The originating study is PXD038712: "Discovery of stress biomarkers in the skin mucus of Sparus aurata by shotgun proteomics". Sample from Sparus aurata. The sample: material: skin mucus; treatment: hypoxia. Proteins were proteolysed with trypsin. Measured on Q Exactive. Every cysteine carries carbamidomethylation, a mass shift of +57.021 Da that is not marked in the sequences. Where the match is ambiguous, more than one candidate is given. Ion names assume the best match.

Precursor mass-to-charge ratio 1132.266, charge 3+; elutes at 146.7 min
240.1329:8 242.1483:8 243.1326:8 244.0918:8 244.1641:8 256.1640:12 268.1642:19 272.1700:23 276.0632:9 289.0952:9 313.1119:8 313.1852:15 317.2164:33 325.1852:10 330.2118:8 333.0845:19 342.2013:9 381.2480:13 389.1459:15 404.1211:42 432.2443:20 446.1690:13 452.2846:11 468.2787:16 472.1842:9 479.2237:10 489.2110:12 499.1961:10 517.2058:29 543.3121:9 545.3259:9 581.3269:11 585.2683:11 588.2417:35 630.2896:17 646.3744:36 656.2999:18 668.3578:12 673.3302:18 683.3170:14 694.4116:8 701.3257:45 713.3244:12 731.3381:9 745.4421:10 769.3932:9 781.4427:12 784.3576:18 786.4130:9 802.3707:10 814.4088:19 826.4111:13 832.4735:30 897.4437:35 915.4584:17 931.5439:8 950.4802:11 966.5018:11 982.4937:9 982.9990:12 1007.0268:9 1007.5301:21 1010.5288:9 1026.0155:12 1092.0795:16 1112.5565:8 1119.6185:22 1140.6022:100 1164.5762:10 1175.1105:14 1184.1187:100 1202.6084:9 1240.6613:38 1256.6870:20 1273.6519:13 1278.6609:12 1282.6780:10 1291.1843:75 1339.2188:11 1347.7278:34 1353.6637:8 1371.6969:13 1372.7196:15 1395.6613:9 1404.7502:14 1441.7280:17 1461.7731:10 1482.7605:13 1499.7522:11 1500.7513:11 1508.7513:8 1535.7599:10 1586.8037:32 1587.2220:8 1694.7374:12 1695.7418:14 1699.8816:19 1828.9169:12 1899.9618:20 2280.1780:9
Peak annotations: 242.1483: internal LAG | 243.1326: internal EL | 244.0918: internal QD | 256.1640: b3 | 268.1642: internal PGL | 276.0632: internal CD | 289.0952: internal AGC | 313.1852: b4 | 317.2164: y3 | 333.0845: internal GCD | 342.2013: internal DLL | 381.2480: internal PGLL | 389.1459: internal CDL | 404.1211: internal AGCD | 432.2443: y4 | 446.1690: internal GCDL | 452.2846: internal PGLLA | 545.3259: y5 | 581.3269: internal PGLLAE | 588.2417: b6 | 646.3744: y6 | 673.3302: a7 | 683.3170: b7-H2O | 701.3257: b7 | 745.4421: y7 | 786.4130: a8 | 814.4088: b8 | 832.4735: y8 | 897.4437: b9-H2O | 915.4584: b9 | 931.5439: y9 | 950.4802: y18++ | 1007.0268: y19++ | 1010.5288: b10-H2O | 1092.0795: y21++ | 1119.6185: y11 | 1140.6022: y22++ | 1175.1105: y23-H2O++ | 1184.1187: y23++ | 1240.6613: y24++ | 1256.6870: y12 | 1273.6519: b25-NH3++ | 1282.6780: y25-NH3++ | 1291.1843: y25++ | 1339.2188: y26-NH3++ | 1347.7278: y26++ | 1371.6969: y13 | 1461.7731: y28++ | 1499.7522: y14 | 1500.7513: y14 13C | 1586.8037: y15 | 1699.8816: y16 | 1828.9169: y17 | 1899.9618: y18 | 2280.1780: y22
Peptide candidates:
  ALAGCDLLTISPGLLAELSQDHSTVSVTLDVAK (near certain, 99%)
Chemical formula: C147H248N38O51S; Calculated mass: 3393.7701 Da; Explained intensity: 69%; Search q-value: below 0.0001; Source protein: Transaldolase (TALDO1, A0A671TRA6); Protein's organism: Sparus aurata; Measured neutral mass: 3393.776 Da